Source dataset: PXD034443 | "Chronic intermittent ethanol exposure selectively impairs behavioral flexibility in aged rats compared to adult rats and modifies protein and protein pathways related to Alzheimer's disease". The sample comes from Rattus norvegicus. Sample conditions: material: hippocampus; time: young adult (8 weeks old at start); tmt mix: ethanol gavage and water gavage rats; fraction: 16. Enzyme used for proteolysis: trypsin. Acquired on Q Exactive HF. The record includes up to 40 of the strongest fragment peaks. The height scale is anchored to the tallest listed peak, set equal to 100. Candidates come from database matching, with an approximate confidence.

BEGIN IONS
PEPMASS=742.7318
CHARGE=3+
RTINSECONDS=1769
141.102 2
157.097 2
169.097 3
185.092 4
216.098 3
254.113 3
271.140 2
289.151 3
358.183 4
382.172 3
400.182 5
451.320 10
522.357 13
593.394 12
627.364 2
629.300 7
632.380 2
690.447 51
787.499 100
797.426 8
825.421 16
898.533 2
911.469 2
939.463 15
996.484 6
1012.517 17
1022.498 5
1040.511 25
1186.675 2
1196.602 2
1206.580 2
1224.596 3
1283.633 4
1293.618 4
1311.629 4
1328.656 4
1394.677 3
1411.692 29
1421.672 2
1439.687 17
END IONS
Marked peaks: int. PA-CO = 141.102 | int. PS-CO = 157.097 | int. PA = 169.097 | int. PS = 185.092 | int. NT = 216.098 | b3+ = 358.183 | int. NTPS = 400.182 | y1+ = 451.320 | y2+ = 522.357 | y3+ = 593.394 | b6+ = 629.300 | y4+ = 690.447 | y5+ = 787.499 | a8+ = 797.426 | b8+ = 825.421 | y6-NH3+ = 898.533 | a9+ = 911.469 | b9+ = 939.463 | a10+ = 1012.517 | b10-H2O+ = 1022.498 | b10+ = 1040.511 | y9+ = 1186.675 | a12+ = 1196.602 | b12-H2O+ = 1206.580 | b12+ = 1224.596 | a13+ = 1283.633 | b13-H2O+ = 1293.618 | b13+ = 1311.629 | a14+ = 1411.692 | b14-H2O+ = 1421.672 | b14+ = 1439.687
Interpretation: NSRPSSPVNTPSSQPPAAK(+304.21)
Assignment confidence: very high
Molecular formula: C88[13C]7H157N27[15N]2O32
Theoretical neutral mass: 2225.1725 Da
Precursor error: +0.5 ppm
Share of listed intensity explained: 93%
Cleavages seen: 12 of 18
From protein: ENAH, actin regulator (Enah, A0A8I6GMP8)
Protein positions: 356-374
Order taken from the database: N1-R3, P4-S6, P7-V8, P11-S12